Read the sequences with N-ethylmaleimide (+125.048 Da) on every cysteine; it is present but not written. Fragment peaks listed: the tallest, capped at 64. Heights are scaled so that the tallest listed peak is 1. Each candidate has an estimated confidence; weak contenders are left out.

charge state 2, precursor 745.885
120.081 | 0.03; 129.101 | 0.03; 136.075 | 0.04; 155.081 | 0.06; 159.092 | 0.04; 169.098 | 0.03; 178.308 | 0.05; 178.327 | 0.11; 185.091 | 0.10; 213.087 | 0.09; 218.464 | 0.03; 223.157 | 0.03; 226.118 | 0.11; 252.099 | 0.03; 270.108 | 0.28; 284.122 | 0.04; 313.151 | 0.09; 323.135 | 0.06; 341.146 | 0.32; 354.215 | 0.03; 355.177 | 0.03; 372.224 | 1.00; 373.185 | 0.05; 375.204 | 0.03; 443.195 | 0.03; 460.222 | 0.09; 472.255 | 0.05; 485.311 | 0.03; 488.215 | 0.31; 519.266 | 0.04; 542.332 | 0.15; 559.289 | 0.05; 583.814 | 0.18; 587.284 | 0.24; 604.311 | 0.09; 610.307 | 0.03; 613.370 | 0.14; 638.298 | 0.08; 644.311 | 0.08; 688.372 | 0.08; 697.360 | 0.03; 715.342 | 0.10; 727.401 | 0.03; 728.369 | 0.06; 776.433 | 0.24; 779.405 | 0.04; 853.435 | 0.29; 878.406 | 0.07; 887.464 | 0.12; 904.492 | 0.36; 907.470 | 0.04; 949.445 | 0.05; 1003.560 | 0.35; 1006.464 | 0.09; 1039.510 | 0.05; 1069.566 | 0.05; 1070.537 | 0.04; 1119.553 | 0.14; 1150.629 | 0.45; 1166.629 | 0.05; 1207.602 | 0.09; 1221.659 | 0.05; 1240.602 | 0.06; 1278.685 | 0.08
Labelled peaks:
| m/z | ion |
|---|---|
| 120.081 | F immonium |
| 129.101 | y1-H2O |
| 136.075 | Y immonium |
| 155.081 | int(PG) |
| 185.091 | a2 |
| 213.087 | b2 |
| 226.118 | int(PGA) |
| 252.099 | b3-H2O |
| 270.108 | b3 |
| 313.151 | a4 |
| 323.135 | b4-H2O |
| 341.146 | b4 |
| 354.215 | y4-H2O |
| 372.224 | y4 |
| 373.185 | int(PGAF) |
| 375.204 | int(FVQ) |
| 460.222 | a5 |
| 472.255 | int(PGAFV) |
| 485.311 | y5 |
| 488.215 | b5 |
| 542.332 | y6 |
| 559.289 | a6 |
| 587.284 | b6 |
| 613.370 | y7 |
| 688.372 | y14++ |
| 715.342 | b7 |
| 776.433 | y8 |
| 878.406 | b8 |
| 887.464 | y9-NH3 |
| 904.492 | y9 |
| 949.445 | b9 |
| 1003.560 | y10 |
| 1006.464 | b10 |
| 1119.553 | b11 |
| 1150.629 | y11 |
| 1221.659 | y12 |
| 1278.685 | y13 |
Top hit: DPGAFVQYAGIPGAK
ID confidence: 99%
Elemental formula: C69H103N17O20; Theoretical neutral mass: 1489.7565 Da; Share of listed intensity explained: 76%

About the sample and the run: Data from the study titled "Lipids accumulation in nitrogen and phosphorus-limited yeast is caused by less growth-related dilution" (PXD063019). Species listed for the study: Yarrowia lipolytica and Rhodotorula toruloides. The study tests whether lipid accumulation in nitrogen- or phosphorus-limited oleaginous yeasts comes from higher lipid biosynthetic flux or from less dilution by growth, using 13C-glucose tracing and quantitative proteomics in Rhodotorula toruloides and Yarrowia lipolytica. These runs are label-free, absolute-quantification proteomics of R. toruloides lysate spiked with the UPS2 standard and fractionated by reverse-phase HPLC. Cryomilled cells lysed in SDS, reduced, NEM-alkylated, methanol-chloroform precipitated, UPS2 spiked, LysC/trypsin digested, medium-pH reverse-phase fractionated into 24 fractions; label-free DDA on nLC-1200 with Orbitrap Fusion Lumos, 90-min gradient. Recorded for this sample: strain: IFO0880; material: cells; method: label-free data-dependent acquisition, Orbitrap Fusion Lumos. Proteins were digested with trypsin. The fragments were produced by HCD.